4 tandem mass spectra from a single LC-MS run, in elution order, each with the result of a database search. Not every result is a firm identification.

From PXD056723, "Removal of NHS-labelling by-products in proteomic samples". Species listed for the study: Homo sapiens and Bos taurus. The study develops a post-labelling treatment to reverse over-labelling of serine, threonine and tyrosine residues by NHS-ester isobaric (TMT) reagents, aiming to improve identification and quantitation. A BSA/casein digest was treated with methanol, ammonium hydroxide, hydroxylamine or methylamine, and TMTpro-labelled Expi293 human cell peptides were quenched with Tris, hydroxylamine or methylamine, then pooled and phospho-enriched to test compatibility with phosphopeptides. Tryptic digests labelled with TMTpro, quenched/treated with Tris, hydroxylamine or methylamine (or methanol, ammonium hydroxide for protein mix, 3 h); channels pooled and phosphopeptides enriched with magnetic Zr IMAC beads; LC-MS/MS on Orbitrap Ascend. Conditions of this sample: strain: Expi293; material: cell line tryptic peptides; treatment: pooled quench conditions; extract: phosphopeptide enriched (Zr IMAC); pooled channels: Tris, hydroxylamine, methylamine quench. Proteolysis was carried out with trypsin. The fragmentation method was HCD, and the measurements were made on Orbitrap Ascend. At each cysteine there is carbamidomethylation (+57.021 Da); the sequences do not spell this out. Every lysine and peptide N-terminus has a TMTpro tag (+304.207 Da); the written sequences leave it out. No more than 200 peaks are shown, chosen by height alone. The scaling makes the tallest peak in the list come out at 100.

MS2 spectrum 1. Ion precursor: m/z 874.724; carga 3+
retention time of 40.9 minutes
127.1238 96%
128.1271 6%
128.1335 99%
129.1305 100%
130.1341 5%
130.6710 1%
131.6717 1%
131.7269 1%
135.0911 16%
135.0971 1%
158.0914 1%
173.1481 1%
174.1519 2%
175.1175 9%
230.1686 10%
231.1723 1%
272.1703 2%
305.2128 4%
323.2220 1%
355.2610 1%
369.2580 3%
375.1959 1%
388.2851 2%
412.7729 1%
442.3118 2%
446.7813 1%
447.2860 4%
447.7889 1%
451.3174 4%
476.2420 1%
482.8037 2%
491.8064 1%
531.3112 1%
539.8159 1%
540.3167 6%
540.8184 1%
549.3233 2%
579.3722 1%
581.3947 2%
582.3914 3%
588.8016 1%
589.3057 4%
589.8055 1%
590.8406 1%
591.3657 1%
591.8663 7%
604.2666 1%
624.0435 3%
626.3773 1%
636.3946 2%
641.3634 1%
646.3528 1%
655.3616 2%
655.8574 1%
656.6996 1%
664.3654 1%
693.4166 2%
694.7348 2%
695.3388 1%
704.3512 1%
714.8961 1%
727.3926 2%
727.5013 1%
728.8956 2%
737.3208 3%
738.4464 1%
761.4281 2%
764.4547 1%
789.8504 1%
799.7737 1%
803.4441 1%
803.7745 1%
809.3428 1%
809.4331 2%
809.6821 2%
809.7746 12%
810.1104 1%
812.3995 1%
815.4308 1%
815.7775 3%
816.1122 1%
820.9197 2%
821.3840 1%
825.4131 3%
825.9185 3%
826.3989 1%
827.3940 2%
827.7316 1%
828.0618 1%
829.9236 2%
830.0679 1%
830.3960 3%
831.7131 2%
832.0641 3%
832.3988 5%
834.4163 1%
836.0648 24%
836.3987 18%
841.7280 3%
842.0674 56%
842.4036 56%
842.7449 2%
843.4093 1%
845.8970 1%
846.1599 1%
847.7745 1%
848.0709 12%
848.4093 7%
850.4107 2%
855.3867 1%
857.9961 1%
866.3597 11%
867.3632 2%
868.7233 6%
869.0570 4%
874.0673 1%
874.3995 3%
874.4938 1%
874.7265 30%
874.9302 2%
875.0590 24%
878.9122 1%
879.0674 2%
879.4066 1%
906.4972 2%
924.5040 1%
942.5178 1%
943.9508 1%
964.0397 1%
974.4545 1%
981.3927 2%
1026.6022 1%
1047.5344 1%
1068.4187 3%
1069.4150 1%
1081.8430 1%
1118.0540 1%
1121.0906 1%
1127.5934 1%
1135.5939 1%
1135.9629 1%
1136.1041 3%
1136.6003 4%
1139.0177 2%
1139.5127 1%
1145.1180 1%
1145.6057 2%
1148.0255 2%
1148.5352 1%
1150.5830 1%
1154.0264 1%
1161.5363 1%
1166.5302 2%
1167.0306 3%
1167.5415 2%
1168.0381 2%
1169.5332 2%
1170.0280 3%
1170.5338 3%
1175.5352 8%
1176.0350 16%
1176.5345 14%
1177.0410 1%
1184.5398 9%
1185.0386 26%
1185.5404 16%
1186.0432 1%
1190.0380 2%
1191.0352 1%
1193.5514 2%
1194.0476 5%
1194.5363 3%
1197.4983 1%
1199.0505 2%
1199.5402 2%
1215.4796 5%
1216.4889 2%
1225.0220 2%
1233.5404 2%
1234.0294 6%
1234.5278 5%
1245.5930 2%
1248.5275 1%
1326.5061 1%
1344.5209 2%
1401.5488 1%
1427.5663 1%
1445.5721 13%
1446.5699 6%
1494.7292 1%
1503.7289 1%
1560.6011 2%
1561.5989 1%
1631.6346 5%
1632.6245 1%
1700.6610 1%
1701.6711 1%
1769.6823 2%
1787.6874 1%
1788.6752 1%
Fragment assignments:
| m/z | ion |
|---|---|
| 175.12 | y1 +R |
| 375.20 | y3 +AE |
| 476.24 | y4 +T |
| 737.32 | y6 +CT |
| 866.36 | y7 +E |
| 981.39 | y8 +D |
| 1068.42 | y9 +S |
| 1215.48 | y10 +F |
| 1344.52 | y11 +E |
| 1445.57 | y12 +T |
| 1560.60 | y13 +D |
| 1631.63 | y14 +A |
| 369.26 | b1++ +K |
| 412.77 | b2++ +S |
| 589.31 | b5++ +S(ph)AD |
| 704.35 | b7++ +TE |
| 878.91 | b10++ +FSD |
| 158.09 | y1-NH3 |
| 1326.51 | y11-H2O |
| 1427.57 | y12-H2O |
| 1700.66 | y15-H3PO4 |
| 1787.69 | y16-H3PO4 |
| 447.29 | b3-H3PO4++ |
| 482.80 | b4-H3PO4++ |
| 540.32 | b5-H3PO4++ |
| 590.84 | b6-H3PO4++ |
| 655.36 | b7-H3PO4++ |
| 695.34 | b7-H2O++ |
| 728.90 | b8-H3PO4++ |
| 812.40 | b9-H2O++ |
| 829.92 | b10-H3PO4++ |
| 974.45 | b12-H3PO4++ |
| 1175.54 | b16-H3PO4++ |
| 842.07 | p-H3PO4+++ |
| 868.72 | p-H2O+++ |
| 874.73 | p+++ |
| 305.21 | cleaved tag |
| 127.12 | tag reporter |
| 128.13 | tag reporter |
| 128.13 | tag reporter |
| 129.13 | tag reporter |
| 130.13 | tag reporter |
| 447.79 | b3-H3PO4++ M+1 |
| 540.82 | b5-H3PO4++ M+1 |
| 589.81 | b5++ M+1 |
| 655.86 | b7-H3PO4++ M+1 |
| 842.40 | p-H3PO4+++ M+1 |
| 842.74 | p-H3PO4+++ M+2 |
| 867.36 | y7 M+1 |
| 869.06 | p-H2O+++ M+1 |
| 875.06 | p+++ M+1 |
| 879.41 | b10++ M+1 |
| 1069.42 | y9 M+1 |
| 1176.04 | b16-H3PO4++ M+1 |
| 1176.53 | b16-H3PO4++ M+2 |
| 1177.04 | b16-H3PO4++ M+3 |
| 1216.49 | y10 M+1 |
| 1446.57 | y12 M+1 |
| 1561.60 | y13 M+1 |
| 1632.62 | y14 M+1 |
| 1701.67 | y15-H3PO4 M+1 |
Ranked matches:
* KSS(ph)ADTEFSDECTTAER: probable
Order taken from the database: C12-T13, A15-E16

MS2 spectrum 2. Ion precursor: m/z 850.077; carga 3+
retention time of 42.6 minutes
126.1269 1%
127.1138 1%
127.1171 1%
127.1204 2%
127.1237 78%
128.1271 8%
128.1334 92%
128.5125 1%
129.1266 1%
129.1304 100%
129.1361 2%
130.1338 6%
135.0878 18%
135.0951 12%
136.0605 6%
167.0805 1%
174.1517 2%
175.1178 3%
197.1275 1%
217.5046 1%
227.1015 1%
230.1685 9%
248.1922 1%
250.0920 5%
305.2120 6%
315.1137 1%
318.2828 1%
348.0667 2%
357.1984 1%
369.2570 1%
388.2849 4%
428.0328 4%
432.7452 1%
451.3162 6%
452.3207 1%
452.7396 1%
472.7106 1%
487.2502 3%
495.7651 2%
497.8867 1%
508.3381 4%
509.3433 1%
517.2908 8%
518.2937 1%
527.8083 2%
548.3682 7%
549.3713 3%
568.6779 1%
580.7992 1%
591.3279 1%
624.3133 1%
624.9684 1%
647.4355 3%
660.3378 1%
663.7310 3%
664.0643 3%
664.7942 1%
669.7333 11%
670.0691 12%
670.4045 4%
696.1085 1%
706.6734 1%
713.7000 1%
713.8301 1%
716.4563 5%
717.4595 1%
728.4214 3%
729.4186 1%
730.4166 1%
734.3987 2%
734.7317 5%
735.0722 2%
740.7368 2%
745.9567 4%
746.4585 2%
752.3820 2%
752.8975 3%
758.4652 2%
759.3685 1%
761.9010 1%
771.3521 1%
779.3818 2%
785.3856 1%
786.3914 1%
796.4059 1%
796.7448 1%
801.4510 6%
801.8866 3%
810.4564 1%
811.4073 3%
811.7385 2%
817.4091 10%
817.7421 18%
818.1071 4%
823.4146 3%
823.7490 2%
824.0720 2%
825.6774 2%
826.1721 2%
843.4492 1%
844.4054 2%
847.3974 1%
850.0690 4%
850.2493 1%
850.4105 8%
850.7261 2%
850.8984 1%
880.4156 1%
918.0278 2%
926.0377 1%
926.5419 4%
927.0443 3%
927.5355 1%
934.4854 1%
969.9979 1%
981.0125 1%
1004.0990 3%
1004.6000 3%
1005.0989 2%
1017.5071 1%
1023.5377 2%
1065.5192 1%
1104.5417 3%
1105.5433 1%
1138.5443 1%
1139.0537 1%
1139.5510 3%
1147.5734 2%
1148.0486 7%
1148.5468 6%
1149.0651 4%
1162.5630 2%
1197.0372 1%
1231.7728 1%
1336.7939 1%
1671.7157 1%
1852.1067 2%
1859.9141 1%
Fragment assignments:
| m/z | ion |
|---|---|
| 451.32 | y1 +K |
| 508.34 | y2 +G |
| 728.42 | y4 +GY |
| 843.45 | y5 +D |
| 1017.51 | y7 +SS |
| 1104.54 | y8 +S |
| 580.80 | b8-H3PO4++ |
| 624.31 | b9-H3PO4++ |
| 664.79 | b9-NH3++ |
| 713.83 | b10-H2O++ |
| 817.41 | p-H3PO4+++ |
| 850.07 | p+++ |
| 305.21 | cleaved tag |
| 126.13 | tag reporter |
| 127.12 | tag reporter |
| 127.12 | tag reporter |
| 128.13 | tag reporter |
| 128.13 | tag reporter |
| 129.13 | tag reporter |
| 129.13 | tag reporter |
| 129.14 | tag reporter |
| 130.13 | tag reporter |
| 452.32 | y1 M+1 |
| 509.34 | y2 M+1 |
| 729.42 | y4 M+1 |
| 817.74 | p-H3PO4+++ M+1 |
| 850.41 | p+++ M+1 |
| 1105.54 | y8 M+1 |
Ranked matches:
* RSSNDS(ph)LNSVSSSDGYGK: possible
* RSS(ph)NDSLNSVSSSDGYGK: unlikely
* RS(ph)SNDSLNSVSSSDGYGK: unlikely
* RSSNDSLNS(ph)VSSSDGYGK: unlikely

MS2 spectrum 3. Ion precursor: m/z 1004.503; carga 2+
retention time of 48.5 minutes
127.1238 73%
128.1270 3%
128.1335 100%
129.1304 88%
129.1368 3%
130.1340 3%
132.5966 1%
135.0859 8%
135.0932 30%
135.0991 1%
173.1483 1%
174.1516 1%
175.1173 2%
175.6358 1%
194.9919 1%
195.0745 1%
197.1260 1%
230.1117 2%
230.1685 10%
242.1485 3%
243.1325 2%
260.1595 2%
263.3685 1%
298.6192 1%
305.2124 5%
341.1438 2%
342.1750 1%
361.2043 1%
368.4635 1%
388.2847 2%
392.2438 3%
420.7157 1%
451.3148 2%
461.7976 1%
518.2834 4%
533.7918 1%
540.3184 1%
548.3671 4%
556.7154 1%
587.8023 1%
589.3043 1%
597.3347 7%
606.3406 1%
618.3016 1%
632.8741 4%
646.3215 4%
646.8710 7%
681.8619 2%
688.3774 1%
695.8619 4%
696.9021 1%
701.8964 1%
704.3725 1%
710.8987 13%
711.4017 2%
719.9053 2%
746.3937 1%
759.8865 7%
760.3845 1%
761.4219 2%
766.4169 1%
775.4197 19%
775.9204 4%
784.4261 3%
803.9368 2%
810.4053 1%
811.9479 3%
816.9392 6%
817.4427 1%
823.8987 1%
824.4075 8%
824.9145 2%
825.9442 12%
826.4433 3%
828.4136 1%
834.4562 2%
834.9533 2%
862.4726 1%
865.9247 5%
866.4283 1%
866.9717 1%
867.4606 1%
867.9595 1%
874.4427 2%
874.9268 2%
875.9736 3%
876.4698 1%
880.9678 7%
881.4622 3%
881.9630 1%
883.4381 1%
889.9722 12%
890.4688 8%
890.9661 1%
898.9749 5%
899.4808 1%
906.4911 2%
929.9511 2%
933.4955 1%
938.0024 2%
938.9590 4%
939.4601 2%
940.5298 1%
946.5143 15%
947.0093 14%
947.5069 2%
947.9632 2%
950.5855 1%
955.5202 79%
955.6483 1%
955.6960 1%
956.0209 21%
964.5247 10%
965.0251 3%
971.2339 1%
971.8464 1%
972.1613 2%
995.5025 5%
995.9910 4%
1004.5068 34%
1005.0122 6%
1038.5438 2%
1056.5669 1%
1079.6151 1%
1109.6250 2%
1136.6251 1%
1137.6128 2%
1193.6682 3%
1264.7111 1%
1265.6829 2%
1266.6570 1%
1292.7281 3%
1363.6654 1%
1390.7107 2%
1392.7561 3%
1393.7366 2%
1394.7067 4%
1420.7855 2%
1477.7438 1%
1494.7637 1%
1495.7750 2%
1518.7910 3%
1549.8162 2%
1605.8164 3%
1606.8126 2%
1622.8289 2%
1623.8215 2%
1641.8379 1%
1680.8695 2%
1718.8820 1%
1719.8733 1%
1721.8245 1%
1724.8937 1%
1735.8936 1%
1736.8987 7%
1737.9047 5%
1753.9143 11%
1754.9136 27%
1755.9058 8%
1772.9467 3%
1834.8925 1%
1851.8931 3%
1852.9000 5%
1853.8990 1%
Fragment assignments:
| m/z | ion |
|---|---|
| 260.16 | y2 +QI |
| 361.20 | y3 +T |
| 618.30 | y5 +QE |
| 1392.76 | y9 |
| 392.24 | b1 +S |
| 646.32 | b6++ |
| 1390.71 | b7 +V |
| 695.86 | b7++ |
| 1518.79 | b8 +Q |
| 759.89 | b8++ |
| 824.41 | b9++ +E |
| 874.93 | b10++ +T |
| 938.96 | b11++ +Q |
| 242.15 | y2-H2O |
| 243.13 | y2-NH3 |
| 688.38 | y9-NH3++ |
| 518.28 | b3-H3PO4 |
| 950.59 | b4-H3PO4 |
| 1079.62 | b5-H3PO4 |
| 1193.67 | b6-H3PO4 |
| 597.33 | b6-H3PO4++ |
| 1292.73 | b7-H3PO4 |
| 646.87 | b7-H3PO4++ |
| 1420.79 | b8-H3PO4 |
| 710.90 | b8-H3PO4++ |
| 1549.82 | b9-H3PO4 |
| 775.42 | b9-H3PO4++ |
| 825.94 | b10-H3PO4++ |
| 865.92 | b10-H2O++ |
| 889.97 | b11-H3PO4++ |
| 929.95 | b11-H2O++ |
| 955.52 | p-H3PO4++ |
| 995.50 | p-H2O++ |
| 995.99 | p-NH3++ |
| 1004.51 | p++ |
| 230.11 | internal TQ |
| 342.18 | internal NVQ |
| 305.21 | cleaved tag |
| 127.12 | tag reporter |
| 128.13 | tag reporter |
| 128.13 | tag reporter |
| 129.13 | tag reporter |
| 129.14 | tag reporter |
| 130.13 | tag reporter |
| 711.40 | b8-H3PO4++ M+1 |
| 760.38 | b8++ M+1 |
| 775.92 | b9-H3PO4++ M+1 |
| 824.91 | b9++ M+1 |
| 826.44 | b10-H3PO4++ M+1 |
| 866.43 | b10-H2O++ M+1 |
| 890.47 | b11-H3PO4++ M+1 |
| 890.97 | b11-H3PO4++ M+2 |
| 939.46 | b11++ M+1 |
| 956.02 | p-H3PO4++ M+1 |
| 1005.01 | p++ M+1 |
Ranked matches:
* SGS(ph)KENVQETQI: probable
Order taken from the database: G2-S3, K4-N6

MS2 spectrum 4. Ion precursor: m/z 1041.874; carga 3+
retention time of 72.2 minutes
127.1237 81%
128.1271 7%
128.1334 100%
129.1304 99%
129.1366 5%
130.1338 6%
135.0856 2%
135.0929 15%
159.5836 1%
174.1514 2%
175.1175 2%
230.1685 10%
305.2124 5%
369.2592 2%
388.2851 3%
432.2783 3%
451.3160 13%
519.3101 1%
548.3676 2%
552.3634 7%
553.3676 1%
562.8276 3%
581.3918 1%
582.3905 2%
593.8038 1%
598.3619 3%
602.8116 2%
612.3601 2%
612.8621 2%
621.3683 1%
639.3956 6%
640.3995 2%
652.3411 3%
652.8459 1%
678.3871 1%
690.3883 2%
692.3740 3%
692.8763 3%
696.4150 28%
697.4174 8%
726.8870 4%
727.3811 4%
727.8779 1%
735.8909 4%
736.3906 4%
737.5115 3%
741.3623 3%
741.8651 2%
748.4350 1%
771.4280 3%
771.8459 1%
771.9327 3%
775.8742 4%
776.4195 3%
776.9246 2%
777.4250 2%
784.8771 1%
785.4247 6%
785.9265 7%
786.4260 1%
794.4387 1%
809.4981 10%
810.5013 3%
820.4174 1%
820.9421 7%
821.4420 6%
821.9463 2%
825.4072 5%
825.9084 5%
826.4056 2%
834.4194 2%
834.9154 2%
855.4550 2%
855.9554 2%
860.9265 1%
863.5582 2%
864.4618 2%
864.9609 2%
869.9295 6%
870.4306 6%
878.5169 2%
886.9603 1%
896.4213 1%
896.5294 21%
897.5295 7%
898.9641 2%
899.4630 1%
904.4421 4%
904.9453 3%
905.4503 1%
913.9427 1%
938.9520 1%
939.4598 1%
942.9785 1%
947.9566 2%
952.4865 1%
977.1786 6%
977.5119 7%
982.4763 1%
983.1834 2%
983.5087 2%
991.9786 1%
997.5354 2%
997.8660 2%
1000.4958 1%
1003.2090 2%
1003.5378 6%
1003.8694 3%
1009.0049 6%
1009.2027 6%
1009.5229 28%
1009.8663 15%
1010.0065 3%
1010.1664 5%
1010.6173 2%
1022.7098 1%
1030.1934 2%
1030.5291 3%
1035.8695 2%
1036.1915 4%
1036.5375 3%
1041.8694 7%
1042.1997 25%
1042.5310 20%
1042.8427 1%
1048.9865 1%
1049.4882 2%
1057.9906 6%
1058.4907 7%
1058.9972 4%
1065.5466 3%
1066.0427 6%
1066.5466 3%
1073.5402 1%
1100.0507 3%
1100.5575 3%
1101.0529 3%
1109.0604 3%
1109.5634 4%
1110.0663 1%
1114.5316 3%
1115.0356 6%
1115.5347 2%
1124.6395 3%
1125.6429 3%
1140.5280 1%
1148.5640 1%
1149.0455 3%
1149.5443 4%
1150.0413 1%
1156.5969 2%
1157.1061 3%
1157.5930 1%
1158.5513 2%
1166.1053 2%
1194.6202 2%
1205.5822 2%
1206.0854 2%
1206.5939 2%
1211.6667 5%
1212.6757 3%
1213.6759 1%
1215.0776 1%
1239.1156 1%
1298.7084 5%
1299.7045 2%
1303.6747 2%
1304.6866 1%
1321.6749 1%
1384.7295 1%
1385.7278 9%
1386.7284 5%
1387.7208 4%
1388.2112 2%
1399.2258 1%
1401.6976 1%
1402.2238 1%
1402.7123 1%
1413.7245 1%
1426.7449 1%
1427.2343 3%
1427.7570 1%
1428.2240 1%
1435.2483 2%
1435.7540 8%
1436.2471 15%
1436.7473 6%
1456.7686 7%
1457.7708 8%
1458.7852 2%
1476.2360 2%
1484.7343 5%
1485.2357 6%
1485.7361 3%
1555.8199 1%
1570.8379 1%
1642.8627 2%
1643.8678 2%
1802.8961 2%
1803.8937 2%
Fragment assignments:
| m/z | ion |
|---|---|
| 451.32 | y1 +K |
| 552.36 | y2 +T |
| 639.40 | y3 +S |
| 696.42 | y4 +G |
| 809.50 | y5 +L |
| 896.53 | y6 +S |
| 1124.64 | y8 +DI |
| 562.83 | y8++ |
| 1211.67 | y9 +S |
| 1298.71 | y10 +S |
| 1385.73 | y11 +S |
| 1456.77 | y12 +A |
| 1642.86 | y14 +SV |
| 1802.90 | y15 +C |
| 737.51 | b1 +K |
| 369.26 | b1++ |
| 741.36 | b8++ |
| 784.88 | b9++ +S |
| 834.42 | b10++ +V |
| 869.93 | b11++ +A |
| 1057.99 | b15++ |
| 1114.53 | b16++ +I |
| 878.52 | y6-H2O |
| 942.98 | y16-NH3++ |
| 863.56 | b3-H3PO4 |
| 432.28 | b3-H3PO4++ |
| 519.31 | b5-H3PO4++ |
| 602.81 | b6-H2O++ |
| 1303.67 | b7-H2O |
| 612.36 | b7-H3PO4++ |
| 652.34 | b7-H2O++ |
| 692.37 | b8-H3PO4++ |
| 735.89 | b9-H3PO4++ |
| 775.87 | b9-H2O++ |
| 785.42 | b10-H3PO4++ |
| 825.41 | b10-H2O++ |
| 820.94 | b11-H3PO4++ |
| 860.93 | b11-H2O++ |
| 864.46 | b12-H3PO4++ |
| 904.44 | b12-H2O++ |
| 947.96 | b13-H2O++ |
| 1009.00 | b15-H3PO4++ |
| 1048.99 | b15-H2O++ |
| 1065.55 | b16-H3PO4++ |
| 1109.06 | b17-H3PO4++ |
| 1149.05 | b17-H2O++ |
| 1009.20 | p-H3PO4+++ |
| 1035.87 | p-H2O+++ |
| 1036.19 | p-NH3+++ |
| 1041.87 | p+++ |
| 305.21 | cleaved tag |
| 127.12 | tag reporter |
| 128.13 | tag reporter |
| 128.13 | tag reporter |
| 129.13 | tag reporter |
| 129.14 | tag reporter |
| 130.13 | tag reporter |
| 553.37 | y2 M+1 |
| 612.86 | b7-H3PO4++ M+1 |
| 640.40 | y3 M+1 |
| 652.85 | b7-H2O++ M+1 |
| 692.88 | b8-H3PO4++ M+1 |
| 697.42 | y4 M+1 |
| 736.39 | b9-H3PO4++ M+1 |
| 741.87 | b8++ M+1 |
| 785.93 | b10-H3PO4++ M+1 |
| 786.43 | b10-H3PO4++ M+2 |
| 810.50 | y5 M+1 |
| 821.44 | b11-H3PO4++ M+1 |
| 821.95 | b11-H3PO4++ M+2 |
| 825.91 | b10-H2O++ M+1 |
| 826.41 | b10-H2O++ M+2 |
| 834.92 | b10++ M+1 |
| 864.96 | b12-H3PO4++ M+1 |
| 870.43 | b11++ M+1 |
| 897.53 | y6 M+1 |
| 904.95 | b12-H2O++ M+1 |
| 905.45 | b12-H2O++ M+2 |
| 1042.20 | p+++ M+1 |
| 1042.53 | p+++ M+2 |
| 1049.49 | b15-H2O++ M+1 |
| 1058.49 | b15++ M+1 |
| 1059.00 | b15++ M+2 |
| 1066.04 | b16-H3PO4++ M+1 |
| 1066.55 | b16-H3PO4++ M+2 |
| 1109.56 | b17-H3PO4++ M+1 |
| 1110.07 | b17-H3PO4++ M+2 |
| 1115.04 | b16++ M+1 |
| 1115.53 | b16++ M+2 |
| 1125.64 | y8 M+1 |
| 1149.54 | b17-H2O++ M+1 |
| 1150.04 | b17-H2O++ M+2 |
| 1212.68 | y9 M+1 |
| 1213.68 | y9 M+2 |
| 1299.70 | y10 M+1 |
| 1304.69 | b7-H2O M+1 |
| 1386.73 | y11 M+1 |
| 1387.72 | y11 M+2 |
| 1457.77 | y12 M+1 |
| 1458.79 | y12 M+2 |
| 1643.87 | y14 M+1 |
| 1803.89 | y15 M+1 |
Ranked matches:
* KGS(ph)SSSVCSVASSSDISLGSTK: likely
* KGSSS(ph)SVCSVASSSDISLGSTK: unlikely
* KGSS(ph)SSVCSVASSSDISLGSTK: unlikely
* KGSSSS(ph)VCSVASSSDISLGSTK: unlikely